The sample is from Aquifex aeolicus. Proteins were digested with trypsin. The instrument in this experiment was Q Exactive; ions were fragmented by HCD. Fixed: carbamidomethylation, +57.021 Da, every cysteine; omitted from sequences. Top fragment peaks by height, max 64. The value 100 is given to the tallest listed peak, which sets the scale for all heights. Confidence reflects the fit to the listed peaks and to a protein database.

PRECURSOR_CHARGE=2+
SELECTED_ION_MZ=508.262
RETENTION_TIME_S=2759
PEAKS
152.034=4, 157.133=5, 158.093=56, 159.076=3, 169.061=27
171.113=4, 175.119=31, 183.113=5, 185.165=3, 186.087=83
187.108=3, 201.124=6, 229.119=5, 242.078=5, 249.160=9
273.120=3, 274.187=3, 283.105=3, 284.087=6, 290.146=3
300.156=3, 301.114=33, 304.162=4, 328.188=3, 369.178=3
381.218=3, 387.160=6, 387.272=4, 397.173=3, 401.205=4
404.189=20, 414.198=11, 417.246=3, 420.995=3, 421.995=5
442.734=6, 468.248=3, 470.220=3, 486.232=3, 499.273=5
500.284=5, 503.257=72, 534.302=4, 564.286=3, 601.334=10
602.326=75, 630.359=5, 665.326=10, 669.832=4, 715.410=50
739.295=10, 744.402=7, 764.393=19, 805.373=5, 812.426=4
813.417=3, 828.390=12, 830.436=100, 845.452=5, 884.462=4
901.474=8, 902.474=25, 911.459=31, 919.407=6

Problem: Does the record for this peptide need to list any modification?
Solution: The answer is no.

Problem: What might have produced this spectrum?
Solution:
1) NADLVVNDR | 0.99

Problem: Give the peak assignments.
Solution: 158.093 = a2+ | 169.061 = b2-NH3+ | 175.119 = y1+ | 186.087 = b2+ | 201.124 = int. DL-CO | 229.119 = int. DL | 273.120 = a3+ | 283.105 = b3-H2O+ | 284.087 = b3-NH3+ | 290.146 = y2+ | 300.156 = int. ADL | 301.114 = b3+ | 328.188 = int. DLV | 387.160 = y3-NH3+ | 397.173 = b4-NH3+ | 404.189 = y3+ | 414.198 = b4+ | 486.232 = y4-NH3+ | 503.257 = y4+ | 602.326 = y5+ | 715.410 = y6+ | 812.426 = y7-H2O+ | 813.417 = y7-NH3+ | 830.436 = y7+ | 901.474 = y8+

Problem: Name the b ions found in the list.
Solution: b2, b3 and b4.

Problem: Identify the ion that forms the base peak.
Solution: The annotation at m/z 830.436 is y7+, which stands for the last 7 residues (DLVVNDR), charge 1+.

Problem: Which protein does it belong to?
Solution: Thiamine-phosphate synthase 1 (thiE1, O66833), residues 61 to 69.